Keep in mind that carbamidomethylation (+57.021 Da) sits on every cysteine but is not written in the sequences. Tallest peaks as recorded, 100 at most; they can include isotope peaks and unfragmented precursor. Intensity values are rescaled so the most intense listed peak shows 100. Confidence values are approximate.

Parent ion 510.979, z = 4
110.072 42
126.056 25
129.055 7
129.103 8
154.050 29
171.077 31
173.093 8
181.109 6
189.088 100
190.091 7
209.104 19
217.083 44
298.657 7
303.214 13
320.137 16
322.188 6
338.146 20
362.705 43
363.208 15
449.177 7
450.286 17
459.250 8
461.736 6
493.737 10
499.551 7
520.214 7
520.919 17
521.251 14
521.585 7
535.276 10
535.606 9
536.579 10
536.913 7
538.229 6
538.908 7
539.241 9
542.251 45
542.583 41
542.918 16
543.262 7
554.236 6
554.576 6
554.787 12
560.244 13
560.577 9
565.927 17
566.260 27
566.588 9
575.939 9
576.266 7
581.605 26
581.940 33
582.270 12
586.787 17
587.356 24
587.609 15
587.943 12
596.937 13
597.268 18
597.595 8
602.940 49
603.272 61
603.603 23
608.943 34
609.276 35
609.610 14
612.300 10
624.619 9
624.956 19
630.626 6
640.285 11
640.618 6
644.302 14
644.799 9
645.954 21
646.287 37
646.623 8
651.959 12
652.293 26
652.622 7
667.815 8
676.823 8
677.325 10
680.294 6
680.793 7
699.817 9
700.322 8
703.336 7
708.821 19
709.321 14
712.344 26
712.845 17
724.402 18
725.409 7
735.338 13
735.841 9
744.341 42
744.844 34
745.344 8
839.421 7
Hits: {"SEEAHAEDSVM(+15.99)DHHFRK": "99%"}
Backbone bonds with an ion: 13 of 16
From protein: SERPINE1 mRNA-binding protein 1 (SERBP1, Q8NC51)
Neutral mass: 2039.887 Da
Residues the ladder does not order: S9-V10, R16-K17
Ion assignments: 110.072 [immonium H] | 129.103 [y1-H2O] | 189.088 [a2] | 190.091 [a2 isotope] | 217.083 [b2] | 303.214 [y2] | 320.137 [EAH-H2O internal] | 338.146 [EAH internal] | 362.705 [y5 2+] | 363.208 [y5 2+ isotope] | 450.286 [y3] | 461.736 [y7-CH4SO 2+] | 493.737 [y7 2+] | 542.251 [y13 3+] | 542.583 [y13 3+ isotope] | 542.918 [y13 3+ 2nd isotope] | 554.787 [y9-CH4SO 2+] | 565.927 [y14 3+] | 566.260 [y14 3+ isotope] | 586.787 [y9 2+] | 608.943 [y15 3+] | 609.276 [y15 3+ isotope] | 609.610 [y15 3+ 2nd isotope] | 612.300 [y10-CH4SO 2+] | 644.302 [y10 2+] | 644.799 [y10 2+ isotope] | 651.959 [y16 3+] | 652.293 [y16 3+ isotope] | 652.622 [y16 3+ 2nd isotope] | 676.823 [y11-CH4SO 2+] | 677.325 [y11-CH4SO 2+ isotope] | 699.817 [y11-H2O 2+] | 700.322 [y11-H2O 2+ isotope] | 708.821 [y11 2+] | 709.321 [y11 2+ isotope] | 712.344 [y12-CH4SO 2+] | 712.845 [y12-CH4SO 2+ isotope] | 724.402 [y5] | 725.409 [y5 isotope] | 735.338 [y12-H2O 2+] | 735.841 [y12-H2O 2+ isotope] | 744.341 [y12 2+] | 744.844 [y12 2+ isotope] | 745.344 [y12 2+ 2nd isotope] | 839.421 [y6]

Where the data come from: The material is from Homo sapiens. Enzymatic digestion was performed using trypsin. Fragmentation used: HCD.